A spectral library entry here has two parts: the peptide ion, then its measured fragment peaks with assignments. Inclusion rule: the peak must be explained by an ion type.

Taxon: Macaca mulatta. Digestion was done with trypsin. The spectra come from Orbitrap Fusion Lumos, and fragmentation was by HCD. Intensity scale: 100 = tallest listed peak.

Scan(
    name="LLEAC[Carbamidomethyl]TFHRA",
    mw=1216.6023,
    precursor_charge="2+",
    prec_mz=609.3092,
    ms2=[(120.081, 7, "immonium F"), (199.181, 75, "a2"), (227.176, 34, "b2"), (243.136, 6, "internal-LE"), (246.157, 11, "y2"), (356.218, 15, "b3"), (383.216, 9, "y3"), (396.183, 11, "y6 2+"), (431.706, 10, "y7 2+"), (487.219, 14, "y8-H2O 2+"), (496.228, 9, "y8 2+"), (530.285, 13, "y4"), (552.770, 12, "y9 2+"), (631.333, 24, "y5"), (791.365, 48, "y6"), (862.400, 64, "y7"), (973.430, 7, "y8-H2O"), (991.443, 100, "y8")]
)
Match confidence: confident, 99%

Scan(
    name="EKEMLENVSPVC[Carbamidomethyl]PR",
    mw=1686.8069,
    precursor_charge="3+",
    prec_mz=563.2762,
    ms2=[(175.118, 6, "y1"), (240.134, 7, "b2-H2O"), (244.093, 3, "internal-EN"), (272.173, 6, "y2"), (314.665, 21, "y5 2+"), (358.181, 9, "y6 2+"), (369.178, 4, "b3-H2O"), (387.185, 3, "b3"), (432.204, 11, "y3"), (437.702, 3, "b7 2+"), (478.231, 3, "b8-H2O 2+"), (500.220, 3, "b4-H2O"), (531.270, 10, "y4"), (557.272, 3, "prec-H2O 3+"), (611.302, 3, "y5-NH3"), (613.300, 7, "b5-H2O"), (628.325, 100, "y5"), (631.305, 3, "b5"), (715.357, 52, "y6"), (742.349, 4, "b6-H2O"), (760.361, 5, "b6"), (814.433, 4, "y7"), (856.389, 7, "b7-H2O"), (857.380, 6, "b7-NH3"), (874.400, 22, "b7"), (955.454, 4, "b8-H2O"), (973.469, 4, "b8")]
)
Match confidence: confident, 99%